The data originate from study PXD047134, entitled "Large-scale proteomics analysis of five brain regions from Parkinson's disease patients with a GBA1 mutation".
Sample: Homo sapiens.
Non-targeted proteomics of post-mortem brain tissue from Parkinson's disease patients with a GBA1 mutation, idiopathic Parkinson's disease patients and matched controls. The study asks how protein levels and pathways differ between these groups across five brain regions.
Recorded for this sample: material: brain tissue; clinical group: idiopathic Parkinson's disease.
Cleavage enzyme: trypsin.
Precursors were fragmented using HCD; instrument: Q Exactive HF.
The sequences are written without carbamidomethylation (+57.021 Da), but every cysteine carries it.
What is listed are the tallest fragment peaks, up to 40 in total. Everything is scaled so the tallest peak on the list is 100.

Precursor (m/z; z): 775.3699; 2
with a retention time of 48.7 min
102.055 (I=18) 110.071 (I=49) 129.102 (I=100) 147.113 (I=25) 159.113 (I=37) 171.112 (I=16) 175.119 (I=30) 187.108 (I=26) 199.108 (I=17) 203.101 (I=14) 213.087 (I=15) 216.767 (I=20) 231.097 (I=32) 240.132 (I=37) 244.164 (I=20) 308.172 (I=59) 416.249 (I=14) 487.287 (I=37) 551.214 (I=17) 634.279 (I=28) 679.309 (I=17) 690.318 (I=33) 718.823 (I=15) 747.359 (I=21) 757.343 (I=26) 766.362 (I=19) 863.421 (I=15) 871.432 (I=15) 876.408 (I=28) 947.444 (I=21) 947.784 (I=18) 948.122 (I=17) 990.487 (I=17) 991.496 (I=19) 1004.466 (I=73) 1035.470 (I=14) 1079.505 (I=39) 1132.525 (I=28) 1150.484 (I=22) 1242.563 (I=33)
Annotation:
* 147.113 = y1 +K
* 551.214 = y4 +DCE
* 679.309 = y5 +K
* 863.421 = y7 +AI
* 1079.505 = y9 +TD
* 1242.563 = y10 +Y
* 690.318 = y11 2+ +H
* 718.823 = y12 2+ +G
* 171.112 = b2 +LG
* 308.172 = b3 +H
* 871.432 = b8
* 129.102 = y1-H2O
* 766.362 = prec-H2O 2+
* 102.055 = Imm-E
* 110.071 = Imm-H
Call: LGHYTDAIKDCEK
Posterior probability: 0.99
Next best: n/a
Modified residues: only the fixed ones
Calculated mass: 1548.7242 Da
Bonds covered: 8 of 12
Species: Homo sapiens
Residues whose order the peaks leave open: T5-D6, A7-I8, D10-E12
Apparently also in the isolation window: SVTEQGAELSNEER, charge 2, m/z 774.86; its peaks: y1 175.119, b2 187.108, y5 634.279, y6 747.359, y7 876.408, y8 947.444, y9 1004.466, y10 1132.525